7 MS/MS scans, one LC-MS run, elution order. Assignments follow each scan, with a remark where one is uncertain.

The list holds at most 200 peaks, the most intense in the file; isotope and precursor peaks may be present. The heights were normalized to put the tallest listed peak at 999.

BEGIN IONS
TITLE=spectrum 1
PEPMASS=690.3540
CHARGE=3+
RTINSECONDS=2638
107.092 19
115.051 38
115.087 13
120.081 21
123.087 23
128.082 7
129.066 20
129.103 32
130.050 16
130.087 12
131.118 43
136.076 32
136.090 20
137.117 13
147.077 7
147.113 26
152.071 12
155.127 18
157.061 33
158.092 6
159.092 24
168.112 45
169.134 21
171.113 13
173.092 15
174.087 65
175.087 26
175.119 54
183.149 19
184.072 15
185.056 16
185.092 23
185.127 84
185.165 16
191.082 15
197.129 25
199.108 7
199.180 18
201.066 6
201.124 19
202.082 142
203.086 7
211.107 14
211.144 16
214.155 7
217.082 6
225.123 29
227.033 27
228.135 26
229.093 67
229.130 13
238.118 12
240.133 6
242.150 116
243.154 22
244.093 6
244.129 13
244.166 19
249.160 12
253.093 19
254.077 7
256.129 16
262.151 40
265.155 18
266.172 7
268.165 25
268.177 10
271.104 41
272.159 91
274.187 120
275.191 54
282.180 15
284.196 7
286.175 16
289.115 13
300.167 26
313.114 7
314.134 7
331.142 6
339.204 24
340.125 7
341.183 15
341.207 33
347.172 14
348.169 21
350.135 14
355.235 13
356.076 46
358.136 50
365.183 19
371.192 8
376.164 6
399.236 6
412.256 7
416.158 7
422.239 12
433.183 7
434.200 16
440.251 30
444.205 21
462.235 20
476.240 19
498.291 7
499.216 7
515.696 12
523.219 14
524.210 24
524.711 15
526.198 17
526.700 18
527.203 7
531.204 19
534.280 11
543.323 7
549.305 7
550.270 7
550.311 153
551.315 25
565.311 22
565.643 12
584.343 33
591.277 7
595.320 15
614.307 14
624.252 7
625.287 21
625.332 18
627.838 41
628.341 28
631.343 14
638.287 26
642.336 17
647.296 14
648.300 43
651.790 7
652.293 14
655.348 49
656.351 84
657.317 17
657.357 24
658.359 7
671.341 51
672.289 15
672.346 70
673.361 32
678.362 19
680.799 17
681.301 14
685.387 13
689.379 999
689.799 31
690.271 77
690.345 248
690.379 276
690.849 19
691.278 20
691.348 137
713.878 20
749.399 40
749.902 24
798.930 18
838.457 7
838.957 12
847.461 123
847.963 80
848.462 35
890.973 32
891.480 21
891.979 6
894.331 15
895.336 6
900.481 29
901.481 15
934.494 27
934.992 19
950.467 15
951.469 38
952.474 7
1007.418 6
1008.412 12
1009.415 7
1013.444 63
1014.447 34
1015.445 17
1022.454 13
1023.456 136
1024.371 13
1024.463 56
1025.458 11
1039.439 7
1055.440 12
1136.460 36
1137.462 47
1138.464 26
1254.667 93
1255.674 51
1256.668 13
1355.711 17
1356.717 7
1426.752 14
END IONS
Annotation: y1 at 147.113, y2 at 244.166, y5 at 584.343, y6 at 685.387, y8 at 900.481, y12 at 1254.667, y12++ at 627.838, y13 at 1355.711, y13++ at 678.362, y14 at 1426.752, y14++ at 713.878, y15++ at 749.399, y16++ at 798.930, y17++ at 847.461, y18++ at 890.973, y19++ at 934.494, b2 at 202.082, b3 at 289.115, y1-H2O at 129.103, y1-NH3 at 130.087, y3-NH3 at 355.235, y17-H2O++ at 838.457, b2-H2O at 184.072, b2-NH3 at 185.056, b3-H2O at 271.104, b4-H2O at 358.136, b7-H2O at 625.287, a2 at 174.087, int PAS-H2O at 238.118, int VAA at 242.150, int AAT at 244.129, int PAS at 256.129, int PVA at 268.165, int TPD at 314.134, int PVAA at 339.204, int PDK at 341.183, int SSPV at 371.192, int PVAAT at 440.251, b2 M+1 at 203.086, int VAA M+1 at 243.154, y12++ M+1 at 628.341, y15++ M+1 at 749.902, y17-H2O++ M+1 at 838.957, y17++ M+1 at 847.963, y17++ M+2 at 848.462, y18++ M+1 at 891.480, y18++ M+2 at 891.979, y8 M+1 at 901.481, y19++ M+1 at 934.992, y12 M+1 at 1255.674, y12 M+2 at 1256.668, y13 M+1 at 1356.717
Call: NSSSPVAATPASVNTTPDKPK
Assignment confidence: confident
Monoisotopic mass: 2068.0437 Da; Precursor mass error: -1.7 ppm; Source protein: Transcription factor HES-1 (HES1, Q14469); Protein's organism: Homo sapiens

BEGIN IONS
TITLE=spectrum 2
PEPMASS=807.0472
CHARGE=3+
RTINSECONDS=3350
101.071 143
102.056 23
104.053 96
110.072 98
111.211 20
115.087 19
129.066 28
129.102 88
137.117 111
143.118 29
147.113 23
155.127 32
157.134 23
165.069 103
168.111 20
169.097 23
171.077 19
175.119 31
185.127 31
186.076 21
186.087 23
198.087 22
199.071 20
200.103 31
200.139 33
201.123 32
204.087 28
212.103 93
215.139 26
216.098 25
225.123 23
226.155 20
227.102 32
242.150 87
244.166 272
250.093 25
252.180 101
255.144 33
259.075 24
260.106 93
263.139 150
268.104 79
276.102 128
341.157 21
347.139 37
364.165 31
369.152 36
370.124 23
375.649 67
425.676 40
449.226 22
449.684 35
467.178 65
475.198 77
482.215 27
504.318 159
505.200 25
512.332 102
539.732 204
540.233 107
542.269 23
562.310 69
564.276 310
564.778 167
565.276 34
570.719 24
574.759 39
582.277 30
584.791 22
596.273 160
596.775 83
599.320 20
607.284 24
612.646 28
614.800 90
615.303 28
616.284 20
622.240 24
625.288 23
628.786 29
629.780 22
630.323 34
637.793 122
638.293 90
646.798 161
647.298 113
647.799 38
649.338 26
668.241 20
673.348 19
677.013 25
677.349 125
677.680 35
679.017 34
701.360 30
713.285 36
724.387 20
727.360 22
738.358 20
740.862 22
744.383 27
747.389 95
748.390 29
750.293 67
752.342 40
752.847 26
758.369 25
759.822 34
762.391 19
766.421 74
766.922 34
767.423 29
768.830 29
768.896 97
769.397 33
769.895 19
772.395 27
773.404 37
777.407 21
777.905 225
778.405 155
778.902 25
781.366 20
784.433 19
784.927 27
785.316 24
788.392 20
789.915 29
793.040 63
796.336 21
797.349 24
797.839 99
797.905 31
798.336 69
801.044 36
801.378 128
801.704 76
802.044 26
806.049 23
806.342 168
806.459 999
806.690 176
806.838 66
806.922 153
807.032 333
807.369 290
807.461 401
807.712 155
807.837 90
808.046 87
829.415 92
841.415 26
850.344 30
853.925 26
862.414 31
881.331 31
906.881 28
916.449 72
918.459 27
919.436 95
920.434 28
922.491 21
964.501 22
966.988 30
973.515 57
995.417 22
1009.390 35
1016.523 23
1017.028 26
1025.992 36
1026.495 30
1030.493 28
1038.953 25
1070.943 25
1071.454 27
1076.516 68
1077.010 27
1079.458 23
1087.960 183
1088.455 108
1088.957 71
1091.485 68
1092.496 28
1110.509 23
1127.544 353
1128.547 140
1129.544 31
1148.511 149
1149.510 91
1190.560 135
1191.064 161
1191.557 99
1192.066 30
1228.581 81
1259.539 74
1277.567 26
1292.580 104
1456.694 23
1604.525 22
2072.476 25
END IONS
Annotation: y1 at 147.113, y2 at 244.166, y7 at 630.323, y8 at 701.360, y9 at 772.395, y10 at 829.415, y11 at 916.449, y12 at 1030.493, y13 at 1127.544, y13++ at 564.276, y14 at 1228.581, y14++ at 614.800, y16 at 1456.694, y18++ at 853.925, y22++ at 1025.992, y23++ at 1076.516, b2 at 268.104, b3 at 369.152, b7 at 713.285, b8 at 850.344, b8++ at 425.676, b9++ at 482.215, b10++ at 539.732, b11++ at 596.273, b12 at 1292.580, b12++ at 646.798, b14++ at 752.342, y1-H2O at 129.102, y2-H2O at 226.155, y13-NH3 at 1110.509, b2-H2O at 250.093, b12-H2O++ at 637.793, a3 at 341.157, precursor-H2O+++ at 801.044, precursor-NH3+++ at 801.378, int SGA-H2O at 198.087, int GAA at 200.103, int SGA at 216.098, immonium E at 102.056, immonium H at 110.072, b10++ M+1 at 540.233, y13++ M+1 at 564.778, y13++ M+2 at 565.276, b11++ M+1 at 596.775, y14++ M+1 at 615.303, b12-H2O++ M+1 at 638.293, b12++ M+1 at 647.298, b12++ M+2 at 647.799, b14++ M+1 at 752.847, y22++ M+1 at 1026.495, y23++ M+1 at 1077.010, y13 M+1 at 1128.547, y13 M+2 at 1129.544
Call: [Carbamyl]-SHTSEGAHLDITPNSGAAGNSAGPK
Assignment confidence: confident
Monoisotopic mass: 2418.1160 Da; Precursor mass error: +1.6 ppm; Source protein: Protein NDRG1 (NDRG1, Q92597); Protein's organism: Homo sapiens

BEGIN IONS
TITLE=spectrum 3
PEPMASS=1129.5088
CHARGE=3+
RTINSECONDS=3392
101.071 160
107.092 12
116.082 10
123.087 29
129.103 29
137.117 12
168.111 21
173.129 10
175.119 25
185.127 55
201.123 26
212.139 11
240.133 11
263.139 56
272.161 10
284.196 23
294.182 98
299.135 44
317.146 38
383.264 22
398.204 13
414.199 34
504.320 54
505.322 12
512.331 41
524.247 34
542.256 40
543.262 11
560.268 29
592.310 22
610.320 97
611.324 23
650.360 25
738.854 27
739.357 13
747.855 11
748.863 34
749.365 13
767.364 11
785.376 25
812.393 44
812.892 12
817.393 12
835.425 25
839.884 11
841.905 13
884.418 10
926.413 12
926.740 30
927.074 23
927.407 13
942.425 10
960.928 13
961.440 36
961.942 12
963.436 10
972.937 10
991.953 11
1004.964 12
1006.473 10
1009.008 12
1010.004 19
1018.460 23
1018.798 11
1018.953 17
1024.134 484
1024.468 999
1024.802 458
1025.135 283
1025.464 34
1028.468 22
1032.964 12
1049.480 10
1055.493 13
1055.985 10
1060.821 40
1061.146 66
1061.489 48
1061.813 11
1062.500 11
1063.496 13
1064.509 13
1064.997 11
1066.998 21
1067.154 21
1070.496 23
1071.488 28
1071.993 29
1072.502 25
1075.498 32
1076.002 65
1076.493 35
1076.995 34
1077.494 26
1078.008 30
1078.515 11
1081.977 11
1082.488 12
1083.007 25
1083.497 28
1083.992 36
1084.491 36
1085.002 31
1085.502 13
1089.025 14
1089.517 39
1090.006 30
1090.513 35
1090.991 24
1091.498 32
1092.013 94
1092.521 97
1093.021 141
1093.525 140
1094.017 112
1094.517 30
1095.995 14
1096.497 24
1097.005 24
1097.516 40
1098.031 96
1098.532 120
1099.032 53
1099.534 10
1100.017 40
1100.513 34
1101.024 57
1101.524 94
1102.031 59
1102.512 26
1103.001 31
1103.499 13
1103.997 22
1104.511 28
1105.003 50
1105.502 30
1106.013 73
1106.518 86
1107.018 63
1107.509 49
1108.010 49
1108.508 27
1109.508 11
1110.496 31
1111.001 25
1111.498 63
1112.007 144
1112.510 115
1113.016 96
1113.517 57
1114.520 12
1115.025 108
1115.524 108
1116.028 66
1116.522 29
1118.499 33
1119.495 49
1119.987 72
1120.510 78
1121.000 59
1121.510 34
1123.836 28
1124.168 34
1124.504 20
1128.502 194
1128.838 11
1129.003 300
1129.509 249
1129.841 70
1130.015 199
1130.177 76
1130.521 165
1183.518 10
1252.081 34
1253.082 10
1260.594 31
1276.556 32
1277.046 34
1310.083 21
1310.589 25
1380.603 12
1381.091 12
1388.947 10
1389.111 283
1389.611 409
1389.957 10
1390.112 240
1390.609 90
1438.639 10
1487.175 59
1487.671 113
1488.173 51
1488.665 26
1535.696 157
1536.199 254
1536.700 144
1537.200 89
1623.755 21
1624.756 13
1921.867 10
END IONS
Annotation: y1 at 175.119, y20++ at 961.440, y24++ at 1183.518, y28++ at 1389.111, y29++ at 1438.639, y30++ at 1487.175, y31++ at 1535.696, y31+++ at 1024.134, b3 at 317.146, b4 at 414.199, b6 at 610.320, b8 at 835.425, b22++ at 1118.499, b26++ at 1276.556, y28-NH3++ at 1380.603, b3-H2O at 299.135, b6-H2O at 592.310, b11-NH3 at 1075.498, precursor-NH3+++ at 1123.836, precursor+++ at 1129.509, immonium Q at 101.071, b6 M+1 at 611.324, y20++ M+1 at 961.942, y31+++ M+1 at 1024.468, y31+++ M+2 at 1024.802, y31+++ M+3 at 1025.135, b11-NH3 M+1 at 1076.493, b11-NH3 M+2 at 1077.494, precursor-NH3+++ M+1 at 1124.168, precursor-NH3+++ M+2 at 1124.504, precursor+++ M+1 at 1129.841, precursor+++ M+2 at 1130.177, precursor+++ M+3 at 1130.521, y28++ M+1 at 1389.611, y28++ M+2 at 1390.112, y28++ M+3 at 1390.609, y30++ M+1 at 1487.671, y30++ M+2 at 1488.173, y30++ M+3 at 1488.665, y31++ M+1 at 1536.199, y31++ M+2 at 1536.700, y31++ M+3 at 1537.200
Call: TSQPPVPQGEAEEDSQGKEGPSGSGDSQLSASSR
Assignment confidence: possible

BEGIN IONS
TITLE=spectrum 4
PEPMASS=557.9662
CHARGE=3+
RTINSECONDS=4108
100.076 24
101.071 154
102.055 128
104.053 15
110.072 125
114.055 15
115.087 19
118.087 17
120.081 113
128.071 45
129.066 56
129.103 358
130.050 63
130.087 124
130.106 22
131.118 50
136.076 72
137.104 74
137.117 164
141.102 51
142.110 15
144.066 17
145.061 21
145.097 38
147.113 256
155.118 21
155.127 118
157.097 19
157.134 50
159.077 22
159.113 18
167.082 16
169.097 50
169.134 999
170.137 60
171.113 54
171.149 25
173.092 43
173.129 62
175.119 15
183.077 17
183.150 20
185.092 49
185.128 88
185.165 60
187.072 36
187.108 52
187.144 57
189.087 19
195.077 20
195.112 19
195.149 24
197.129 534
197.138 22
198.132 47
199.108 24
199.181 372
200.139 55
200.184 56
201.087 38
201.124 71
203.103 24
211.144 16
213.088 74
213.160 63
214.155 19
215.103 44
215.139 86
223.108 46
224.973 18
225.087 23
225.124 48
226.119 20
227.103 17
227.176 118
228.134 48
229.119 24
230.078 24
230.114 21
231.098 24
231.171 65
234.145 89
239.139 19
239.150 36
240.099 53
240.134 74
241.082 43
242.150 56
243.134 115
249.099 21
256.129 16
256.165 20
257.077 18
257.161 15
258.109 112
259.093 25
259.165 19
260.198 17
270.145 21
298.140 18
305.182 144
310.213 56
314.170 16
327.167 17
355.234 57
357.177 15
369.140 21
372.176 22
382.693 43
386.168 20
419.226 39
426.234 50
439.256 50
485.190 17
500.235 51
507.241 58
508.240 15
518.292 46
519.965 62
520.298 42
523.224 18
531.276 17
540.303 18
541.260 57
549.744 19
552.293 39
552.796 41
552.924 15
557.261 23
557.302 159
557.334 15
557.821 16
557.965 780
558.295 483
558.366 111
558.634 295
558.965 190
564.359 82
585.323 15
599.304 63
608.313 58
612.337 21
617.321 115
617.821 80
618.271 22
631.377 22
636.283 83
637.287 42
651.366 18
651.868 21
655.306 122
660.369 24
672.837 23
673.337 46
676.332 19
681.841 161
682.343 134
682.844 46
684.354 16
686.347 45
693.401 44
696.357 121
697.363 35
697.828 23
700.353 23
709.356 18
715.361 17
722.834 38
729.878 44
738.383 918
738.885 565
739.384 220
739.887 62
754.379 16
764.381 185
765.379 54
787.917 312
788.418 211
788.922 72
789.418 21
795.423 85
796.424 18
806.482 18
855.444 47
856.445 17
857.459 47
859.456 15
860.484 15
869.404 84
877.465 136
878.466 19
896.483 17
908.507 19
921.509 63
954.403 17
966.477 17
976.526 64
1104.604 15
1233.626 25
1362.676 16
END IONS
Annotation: y1 at 147.113, y2 at 234.145, y3 at 305.182, y5 at 507.241, y6 at 636.283, y7 at 764.381, y7++ at 382.693, y8 at 877.465, y9 at 976.526, y10++ at 552.796, y11 at 1233.626, y11++ at 617.321, y12 at 1362.676, y12++ at 681.841, y13++ at 738.383, y14++ at 787.917, b2 at 197.129, b3 at 310.213, b4 at 439.256, b6 at 696.357, b7 at 795.423, b8 at 908.507, b12++ at 684.354, y1-H2O at 129.103, y1-NH3 at 130.087, y6-H2O at 618.271, y8-H2O at 859.456, y11-H2O++ at 608.313, y12-H2O++ at 672.837, b14-H2O++ at 754.379, a2 at 169.134, precursor-NH3+++ at 552.293, precursor+++ at 557.965, int AS at 159.077, int VL-CO at 185.165, int DA at 187.072, int QV-CO at 200.139, int VL at 213.160, int LE-CO at 215.139, int LE-H2O at 225.124, int QV at 228.134, int EQ-CO at 230.114, int EE-CO at 231.098, int EQ-H2O at 240.099, int EE-H2O at 241.082, int LE at 243.134, int EQ at 258.109, int EE at 259.093, int EQV at 357.177, int LEE at 372.176, int LEEQ at 500.235, immonium Q at 101.071, immonium E at 102.055, y1-H2O M+1 at 130.106, a2 M+1 at 170.137, b2 M+1 at 198.132, y5 M+1 at 508.240, precursor+++ M+1 at 558.295, precursor+++ M+2 at 558.634, precursor+++ M+3 at 558.965, y11++ M+1 at 617.821, y6 M+1 at 637.287, y12++ M+1 at 682.343, y12++ M+2 at 682.844, b6 M+1 at 697.363, y13++ M+1 at 738.885, y13++ M+2 at 739.384, y13++ M+3 at 739.887, y7 M+1 at 765.379, y14++ M+1 at 788.418, y14++ M+2 at 788.922, y14++ M+3 at 789.418, b7 M+1 at 796.424, y8 M+1 at 878.466
Call: PVLEEQVIKESDASK
Assignment confidence: confident
Monoisotopic mass: 1670.8727 Da; Precursor mass error: +2.4 ppm; Source protein: Kinectin (KTN1, Q86UP2); Protein's organism: Homo sapiens

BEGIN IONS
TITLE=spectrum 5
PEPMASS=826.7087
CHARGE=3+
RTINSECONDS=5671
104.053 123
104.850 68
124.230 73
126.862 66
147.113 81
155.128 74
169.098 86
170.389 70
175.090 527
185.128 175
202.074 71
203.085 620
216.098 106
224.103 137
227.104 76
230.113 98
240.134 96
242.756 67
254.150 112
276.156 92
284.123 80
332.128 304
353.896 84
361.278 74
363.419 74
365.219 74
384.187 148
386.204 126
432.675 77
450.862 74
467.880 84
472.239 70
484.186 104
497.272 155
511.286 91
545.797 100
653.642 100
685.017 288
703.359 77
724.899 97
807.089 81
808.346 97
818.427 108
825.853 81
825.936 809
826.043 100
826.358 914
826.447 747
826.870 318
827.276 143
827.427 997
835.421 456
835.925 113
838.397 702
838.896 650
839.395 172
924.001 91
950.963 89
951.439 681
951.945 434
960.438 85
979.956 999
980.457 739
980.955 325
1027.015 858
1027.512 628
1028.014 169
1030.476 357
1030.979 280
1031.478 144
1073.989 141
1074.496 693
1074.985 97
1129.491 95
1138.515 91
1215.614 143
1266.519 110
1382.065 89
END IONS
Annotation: y10 at 1129.491, y15++ at 838.397, y17++ at 951.439, y18++ at 979.956, y19++ at 1030.476, y20++ at 1073.989, y21++ at 1138.515, b2 at 203.085, b3 at 332.128, a2 at 175.090, int PA at 169.098, int PE at 227.104, int TQ at 230.113, int GPE at 284.123, immonium M at 104.053, y15++ M+1 at 838.896, y15++ M+2 at 839.395, y17++ M+1 at 951.945, y18++ M+1 at 980.457, y18++ M+2 at 980.955, y19++ M+1 at 1030.979, y19++ M+2 at 1031.478
Call: MAESTGPEPAQLHDSASFTQMSR
Assignment confidence: probable
Monoisotopic mass: 2477.0951 Da; Precursor mass error: +3.7 ppm; Source protein: UPF0606 protein KIAA1549L (KIAA1549L, Q6ZVL6); Protein's organism: Homo sapiens

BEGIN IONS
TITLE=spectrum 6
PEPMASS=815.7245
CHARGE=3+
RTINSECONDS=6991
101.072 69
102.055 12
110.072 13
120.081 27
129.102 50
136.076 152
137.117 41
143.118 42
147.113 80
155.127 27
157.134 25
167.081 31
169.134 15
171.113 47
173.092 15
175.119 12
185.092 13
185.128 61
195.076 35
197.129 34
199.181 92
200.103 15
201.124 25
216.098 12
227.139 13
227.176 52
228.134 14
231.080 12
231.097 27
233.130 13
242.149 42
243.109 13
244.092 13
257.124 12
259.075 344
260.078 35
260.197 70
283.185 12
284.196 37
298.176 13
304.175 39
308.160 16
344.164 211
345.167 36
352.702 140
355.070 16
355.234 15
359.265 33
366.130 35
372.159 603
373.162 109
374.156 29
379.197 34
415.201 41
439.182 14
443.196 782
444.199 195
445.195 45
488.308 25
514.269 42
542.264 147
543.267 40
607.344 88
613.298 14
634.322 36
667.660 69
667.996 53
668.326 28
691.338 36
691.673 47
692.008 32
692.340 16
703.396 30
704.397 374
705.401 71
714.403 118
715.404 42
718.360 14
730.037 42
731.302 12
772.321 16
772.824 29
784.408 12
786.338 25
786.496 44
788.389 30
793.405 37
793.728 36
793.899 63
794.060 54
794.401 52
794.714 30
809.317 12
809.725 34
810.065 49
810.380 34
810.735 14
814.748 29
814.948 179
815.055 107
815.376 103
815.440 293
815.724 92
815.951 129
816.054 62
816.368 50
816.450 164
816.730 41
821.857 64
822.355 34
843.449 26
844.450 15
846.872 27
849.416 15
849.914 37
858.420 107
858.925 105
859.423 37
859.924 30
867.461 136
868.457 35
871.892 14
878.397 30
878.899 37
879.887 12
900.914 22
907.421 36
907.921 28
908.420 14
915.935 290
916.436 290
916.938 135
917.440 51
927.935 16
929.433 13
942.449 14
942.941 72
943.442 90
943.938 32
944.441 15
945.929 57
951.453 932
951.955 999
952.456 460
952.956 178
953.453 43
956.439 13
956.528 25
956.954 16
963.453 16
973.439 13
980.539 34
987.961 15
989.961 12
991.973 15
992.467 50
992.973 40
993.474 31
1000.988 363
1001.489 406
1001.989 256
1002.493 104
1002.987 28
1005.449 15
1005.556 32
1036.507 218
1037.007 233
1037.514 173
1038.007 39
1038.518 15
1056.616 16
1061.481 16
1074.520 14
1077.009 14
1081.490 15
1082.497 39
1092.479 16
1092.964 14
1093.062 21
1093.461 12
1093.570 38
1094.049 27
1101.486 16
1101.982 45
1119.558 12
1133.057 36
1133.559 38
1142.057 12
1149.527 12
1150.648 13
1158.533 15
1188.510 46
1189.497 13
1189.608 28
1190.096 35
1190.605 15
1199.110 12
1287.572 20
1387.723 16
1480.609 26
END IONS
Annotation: y1 at 147.113, y2 at 260.197, y3 at 359.265, y4 at 488.308, y6 at 714.403, y7 at 843.449, y8 at 956.528, y13++ at 793.899, y14++ at 858.420, y15++ at 915.935, y16++ at 951.453, y17++ at 1000.988, y18++ at 1036.507, y18+++ at 691.338, b10 at 1101.486, y1-H2O at 129.102, y14-H2O++ at 849.416, y14-NH3++ at 849.914, y15-NH3++ at 907.421, y16-H2O++ at 942.449, y16-NH3++ at 942.941, y17-H2O++ at 991.973, y17-NH3++ at 992.467, a1 at 102.055, precursor-H2O+++ at 809.725, precursor+++ at 815.724, int AVA at 242.149, int IAV at 284.196, int IAVA at 355.234, immonium Q at 101.072, immonium H at 110.072, y18+++ M+1 at 691.673, y18+++ M+2 at 692.008, y18+++ M+3 at 692.340, y6 M+1 at 715.404, y13++ M+1 at 794.401, precursor-H2O+++ M+1 at 810.065, precursor+++ M+1 at 816.054, y7 M+1 at 844.450, y14++ M+1 at 858.925, y14++ M+2 at 859.423, y14++ M+3 at 859.924, y15-NH3++ M+1 at 907.921, y15-NH3++ M+2 at 908.420, y15++ M+1 at 916.436, y15++ M+2 at 916.938, y15++ M+3 at 917.440, y16-NH3++ M+1 at 943.442, y16-NH3++ M+2 at 943.938, y16-NH3++ M+3 at 944.441, y16++ M+1 at 951.955, y16++ M+2 at 952.456, y16++ M+3 at 952.956, y17-NH3++ M+1 at 992.973, y17-NH3++ M+2 at 993.474, y17++ M+1 at 1001.489, y17++ M+2 at 1001.989, y17++ M+3 at 1002.493, y18++ M+1 at 1037.007, y18++ M+2 at 1037.514, y18++ M+3 at 1038.007
Call: Q[Deamidated]MIAVADENQNHHLEPEEVLK
Assignment confidence: likely
Alternatives: QMIAVADENQNHHLEPEEVLK at M+1 (unlikely)
The extra dalton could be deamidation or an isotope peak.
Source protein: 45 kDa calcium-binding protein (SDF4, Q9BRK5); Protein's organism: Homo sapiens

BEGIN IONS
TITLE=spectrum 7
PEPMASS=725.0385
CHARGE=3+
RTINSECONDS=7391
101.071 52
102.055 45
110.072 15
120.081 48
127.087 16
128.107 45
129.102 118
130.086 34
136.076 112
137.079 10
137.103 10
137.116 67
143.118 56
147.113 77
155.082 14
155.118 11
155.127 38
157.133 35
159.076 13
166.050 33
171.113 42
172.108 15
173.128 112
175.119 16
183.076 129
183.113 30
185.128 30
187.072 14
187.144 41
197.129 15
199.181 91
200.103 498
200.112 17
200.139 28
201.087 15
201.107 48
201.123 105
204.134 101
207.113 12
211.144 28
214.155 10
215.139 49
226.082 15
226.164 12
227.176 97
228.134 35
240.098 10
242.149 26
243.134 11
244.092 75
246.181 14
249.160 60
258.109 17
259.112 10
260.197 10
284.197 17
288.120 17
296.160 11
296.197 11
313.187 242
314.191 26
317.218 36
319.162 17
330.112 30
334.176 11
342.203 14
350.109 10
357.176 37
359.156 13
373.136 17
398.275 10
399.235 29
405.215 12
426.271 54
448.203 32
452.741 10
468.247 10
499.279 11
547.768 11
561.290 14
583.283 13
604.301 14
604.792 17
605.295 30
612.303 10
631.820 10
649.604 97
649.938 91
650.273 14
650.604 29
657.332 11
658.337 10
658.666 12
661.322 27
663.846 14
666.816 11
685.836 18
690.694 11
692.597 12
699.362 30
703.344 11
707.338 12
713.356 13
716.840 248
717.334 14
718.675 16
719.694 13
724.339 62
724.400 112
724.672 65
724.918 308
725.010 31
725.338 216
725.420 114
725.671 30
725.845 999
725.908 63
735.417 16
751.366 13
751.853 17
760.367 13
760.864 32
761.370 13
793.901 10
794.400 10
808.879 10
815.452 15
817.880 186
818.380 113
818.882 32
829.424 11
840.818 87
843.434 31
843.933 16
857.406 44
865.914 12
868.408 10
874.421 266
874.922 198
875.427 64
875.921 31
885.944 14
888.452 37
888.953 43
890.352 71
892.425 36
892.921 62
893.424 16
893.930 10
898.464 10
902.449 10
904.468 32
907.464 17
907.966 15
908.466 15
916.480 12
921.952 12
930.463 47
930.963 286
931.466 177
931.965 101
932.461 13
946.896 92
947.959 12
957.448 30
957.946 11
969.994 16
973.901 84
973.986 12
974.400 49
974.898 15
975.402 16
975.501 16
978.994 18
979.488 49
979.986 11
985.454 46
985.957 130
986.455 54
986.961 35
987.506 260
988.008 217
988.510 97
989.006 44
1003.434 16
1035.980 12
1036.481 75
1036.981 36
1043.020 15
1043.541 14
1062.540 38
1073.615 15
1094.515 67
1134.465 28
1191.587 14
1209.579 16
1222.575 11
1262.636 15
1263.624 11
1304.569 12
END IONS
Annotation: y1 at 147.113, y2 at 204.134, y3 at 319.162, y4 at 448.203, y5 at 561.290, y8 at 904.468, y8++ at 452.741, y10 at 1062.540, y11 at 1191.587, y12++ at 631.820, y14++ at 760.367, y15++ at 817.880, y16++ at 874.421, y17++ at 930.963, y18++ at 987.506, b2 at 200.103, b3 at 313.187, b4 at 426.271, y1-H2O at 129.102, y1-NH3 at 130.086, y14-H2O++ at 751.366, y14-NH3++ at 751.853, y15-H2O++ at 808.879, y16-NH3++ at 865.914, y17-H2O++ at 921.952, y18-NH3++ at 978.994, y19-NH3++ at 1043.020, b2-NH3 at 183.076, b3-NH3 at 296.160, a2 at 172.108, a4 at 398.275, int SA at 159.076, int LL-CO at 199.181, int EA at 201.087, int QL-CO at 214.155, int IE-CO at 215.139, int LL at 227.176, int QE-H2O at 240.098, int QL at 242.149, int IE at 243.134, int DQ at 244.092, int QE at 258.109, int AES at 288.120, int LLD at 342.203, int LDQ at 357.176, int AESA at 359.156, int DQE at 373.136, immonium Q at 101.071, immonium E at 102.055, b3 M+1 at 314.191, y15++ M+1 at 818.380, y15++ M+2 at 818.882, y16++ M+1 at 874.922, y16++ M+2 at 875.427, y16++ M+3 at 875.921, y17++ M+1 at 931.466, y17++ M+2 at 931.965, y17++ M+3 at 932.461, y18++ M+1 at 988.008, y18++ M+2 at 988.510, y18++ M+3 at 989.006
Call: AQLLLDQEAESASQKIEDGK
Assignment confidence: confident
Monoisotopic mass: 2172.0910 Da; Precursor mass error: +1.2 ppm; Source protein: Rho GTPase-activating protein 29 (ARHGAP29, Q52LW3); Protein's organism: Homo sapiens

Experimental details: Sample species: Homo sapiens. Sample details: material: cells; strain: 143B.TK- and its rho0 derivative (mixed); method: SILAC labelling, Q Exactive; silac mix: rho0 cells versus parental 143B.TK- cells. The enzyme used for digestion was trypsin. Acquired with HCD fragmentation.